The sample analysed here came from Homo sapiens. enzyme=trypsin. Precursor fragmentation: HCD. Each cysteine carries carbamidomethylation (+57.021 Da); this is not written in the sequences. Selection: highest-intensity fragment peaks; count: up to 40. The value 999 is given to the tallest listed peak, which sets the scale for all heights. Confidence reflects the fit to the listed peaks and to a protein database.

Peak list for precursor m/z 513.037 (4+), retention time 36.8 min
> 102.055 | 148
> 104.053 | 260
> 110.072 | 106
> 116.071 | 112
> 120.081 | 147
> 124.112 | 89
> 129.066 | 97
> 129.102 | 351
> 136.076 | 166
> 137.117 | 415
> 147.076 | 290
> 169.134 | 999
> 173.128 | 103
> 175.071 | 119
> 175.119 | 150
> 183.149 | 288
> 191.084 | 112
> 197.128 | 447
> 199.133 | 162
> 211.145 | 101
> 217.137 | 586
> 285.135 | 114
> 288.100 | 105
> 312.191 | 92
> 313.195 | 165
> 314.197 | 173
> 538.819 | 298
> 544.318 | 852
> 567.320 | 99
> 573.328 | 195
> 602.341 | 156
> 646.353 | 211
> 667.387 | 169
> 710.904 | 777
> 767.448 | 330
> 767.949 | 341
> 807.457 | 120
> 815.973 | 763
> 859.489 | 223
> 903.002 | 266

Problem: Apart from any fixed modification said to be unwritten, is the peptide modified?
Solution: No reportable modification.

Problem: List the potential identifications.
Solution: IMSSPLSKELRQKYNVR [99%]

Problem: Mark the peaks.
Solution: y1 = 175.119, y8++ = 538.819, y10++ = 667.387, y11++ = 710.904, y12++ = 767.448, y13++ = 815.973, y13+++ = 544.318, y14++ = 859.489, y14+++ = 573.328, y15++ = 903.002, y15+++ = 602.341, a2 = 217.137, internal SS-CO = 147.076, internal SS = 175.071, internal PL-CO = 183.149, internal PL = 211.145, immonium E = 102.055, immonium M = 104.053, immonium Y = 136.076, y12++ 13C = 767.949

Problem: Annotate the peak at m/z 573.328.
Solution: Peak m/z 573.328 -> y14+++: the last 14 residues (SPLSKELRQKYNVR), charge 3+.

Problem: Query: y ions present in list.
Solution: y1, y8, y10, y11, y12, y13, y14 and y15.

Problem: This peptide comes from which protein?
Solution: Ribosomal protein uL24-like (RPL26L1, Q9UNX3), residues 29 to 45; number of other genes with the same peptide: 1.